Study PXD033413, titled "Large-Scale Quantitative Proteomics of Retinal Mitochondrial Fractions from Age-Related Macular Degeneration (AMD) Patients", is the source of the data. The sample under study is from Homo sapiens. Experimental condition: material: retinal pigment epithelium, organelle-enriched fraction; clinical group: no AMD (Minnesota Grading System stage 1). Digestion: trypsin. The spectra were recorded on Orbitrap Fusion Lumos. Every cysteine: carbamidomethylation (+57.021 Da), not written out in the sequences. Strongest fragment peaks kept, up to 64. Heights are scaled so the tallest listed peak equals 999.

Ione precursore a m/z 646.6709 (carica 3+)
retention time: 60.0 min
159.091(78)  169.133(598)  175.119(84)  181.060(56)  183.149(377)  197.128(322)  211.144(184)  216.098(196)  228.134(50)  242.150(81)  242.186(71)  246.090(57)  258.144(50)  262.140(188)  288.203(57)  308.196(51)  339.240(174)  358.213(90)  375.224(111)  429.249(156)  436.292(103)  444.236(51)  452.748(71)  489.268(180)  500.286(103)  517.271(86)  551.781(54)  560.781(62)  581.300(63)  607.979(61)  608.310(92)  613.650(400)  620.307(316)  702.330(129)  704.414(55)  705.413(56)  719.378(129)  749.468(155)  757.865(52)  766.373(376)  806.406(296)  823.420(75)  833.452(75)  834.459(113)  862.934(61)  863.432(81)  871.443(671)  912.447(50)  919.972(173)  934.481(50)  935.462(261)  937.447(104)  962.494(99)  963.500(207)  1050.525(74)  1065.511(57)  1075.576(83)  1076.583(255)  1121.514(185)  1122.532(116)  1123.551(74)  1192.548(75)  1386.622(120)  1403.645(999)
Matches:
- VPPIKPNAGEESVMNLDK (confident, 99%)
PTMs: none | Elemental formula: C84H140N22O28S | Monoisotopic mass: 1936.9928 Da | Organism: Homo sapiens | Order not fixed by the main ion series: P3-I4, P6-N7, G9-E10, D17-K18
Interpreted peaks: 169.133 a2; 183.149 PI-CO internal; 197.128 b2; 211.144 PI internal; 228.134 NL internal; 242.186 IK internal; 246.090 MN internal; 262.140 y2; 308.196 b6-NH3^2+; 339.240 PIK internal; 375.224 y3; 429.249 b9-NH3^2+; 436.292 PPIK internal; 489.268 y4; 581.300 y16^3+; 613.650 y17^3+; 620.307 y5; 702.330 y13^2+; 719.378 y6; 757.865 y14-NH3^2+; 766.373 y14^2+; 806.406 y7; 862.934 y16-NH3^2+; 863.432 y16-NH3^2+ 13C; 871.443 y16^2+; 919.972 y17^2+; 935.462 y8; 1121.514 y10; 1192.548 y11; 1386.622 y13-NH3; 1403.645 y13